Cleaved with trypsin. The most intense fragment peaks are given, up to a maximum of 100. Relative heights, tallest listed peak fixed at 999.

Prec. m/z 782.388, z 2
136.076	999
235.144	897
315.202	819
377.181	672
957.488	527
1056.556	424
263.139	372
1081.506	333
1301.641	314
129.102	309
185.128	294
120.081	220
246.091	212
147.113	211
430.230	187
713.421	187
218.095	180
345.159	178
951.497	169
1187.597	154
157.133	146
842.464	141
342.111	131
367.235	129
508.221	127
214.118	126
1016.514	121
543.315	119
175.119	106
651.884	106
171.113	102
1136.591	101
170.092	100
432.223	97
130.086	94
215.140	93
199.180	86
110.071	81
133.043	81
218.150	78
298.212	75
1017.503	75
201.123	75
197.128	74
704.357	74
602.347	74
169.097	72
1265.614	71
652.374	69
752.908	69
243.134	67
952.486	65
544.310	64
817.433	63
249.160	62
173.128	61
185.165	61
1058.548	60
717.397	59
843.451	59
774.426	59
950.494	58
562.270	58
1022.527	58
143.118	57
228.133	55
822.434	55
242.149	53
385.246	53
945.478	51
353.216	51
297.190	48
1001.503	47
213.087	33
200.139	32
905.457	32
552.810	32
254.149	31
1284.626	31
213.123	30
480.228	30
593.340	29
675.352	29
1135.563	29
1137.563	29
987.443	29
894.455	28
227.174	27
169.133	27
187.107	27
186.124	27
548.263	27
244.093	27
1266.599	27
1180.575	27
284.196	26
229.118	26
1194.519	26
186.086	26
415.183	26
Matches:
1. YVNMVEN[Deamidated]GILDPAK | 0.95
Formula: C69H110N16O23S
Matched intensity: 62%
Neutral mass: 1562.761 Da
Order not fixed by the main ion series: Y1-V2, E6-N7, G8-I9
Peak labels:
imm. Y	136.076
a2	235.144
y3	315.202
b3	377.181
y9	957.488
y10	1056.556
b2	263.139
y12	1301.641
y1-H2O	129.102
int(NM)	246.091
y1	147.113
y4	430.230
y7	713.421
int(NM-CO)	218.095
int(VNM)	345.159
y11	1187.597
b4	508.221
int(VN)	214.118
y5	543.315
int(GI)	171.113
y1-NH3	130.086
int(IL-CO)	199.180
y2	218.150
y2-NH3	201.123
int(PA)	169.097
int(GI-CO)	143.118
y3-H2O	297.190
int(DP)	213.087
y2-H2O	200.139
a4	480.228
int(IL)	227.174
int(VN-CO)	186.124
int(GIL)	284.196
int(VE)	229.118
int(EN[Deamidated]GI)	415.183